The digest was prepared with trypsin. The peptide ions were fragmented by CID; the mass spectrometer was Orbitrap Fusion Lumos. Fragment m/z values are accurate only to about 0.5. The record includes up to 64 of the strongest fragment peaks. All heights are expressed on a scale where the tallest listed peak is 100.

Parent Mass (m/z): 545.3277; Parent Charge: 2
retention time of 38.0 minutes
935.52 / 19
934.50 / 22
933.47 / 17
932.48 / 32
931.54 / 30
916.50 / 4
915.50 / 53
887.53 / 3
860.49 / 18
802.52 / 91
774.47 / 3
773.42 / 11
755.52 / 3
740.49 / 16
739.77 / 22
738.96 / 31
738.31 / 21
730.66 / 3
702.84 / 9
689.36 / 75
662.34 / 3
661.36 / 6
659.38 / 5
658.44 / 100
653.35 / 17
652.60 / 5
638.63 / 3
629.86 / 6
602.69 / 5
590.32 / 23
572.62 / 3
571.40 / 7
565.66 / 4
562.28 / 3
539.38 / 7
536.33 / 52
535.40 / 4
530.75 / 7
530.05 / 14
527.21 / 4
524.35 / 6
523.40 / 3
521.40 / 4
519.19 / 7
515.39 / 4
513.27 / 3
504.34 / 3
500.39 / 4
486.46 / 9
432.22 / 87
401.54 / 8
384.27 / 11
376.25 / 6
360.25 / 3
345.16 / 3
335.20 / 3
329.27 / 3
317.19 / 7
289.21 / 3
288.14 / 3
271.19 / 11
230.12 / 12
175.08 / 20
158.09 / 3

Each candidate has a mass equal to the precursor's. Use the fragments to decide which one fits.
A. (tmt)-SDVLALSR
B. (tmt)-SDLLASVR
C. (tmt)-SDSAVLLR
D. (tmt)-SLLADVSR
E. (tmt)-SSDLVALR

Answer: C

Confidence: 99%
Assignments:
ion	m/z
y1-NH3+	158.09
y1+	175.08
y2-NH3+	271.19
y2+	288.14
a1+	289.21
b1+	317.19
y3-NH3+	384.27
b2+	432.22
y4+	500.39
b3+	519.19
precursor-H2O++	536.33
a4+	562.28
y5+	571.40
b4+	590.32
y6+	658.44
y6+ iso1	659.38
a5+	661.36
b5+	689.36
y7-H2O+	755.52
y7+	773.42
b6+	802.52
a7+	887.53
b7+	915.50
b7+ iso1	916.50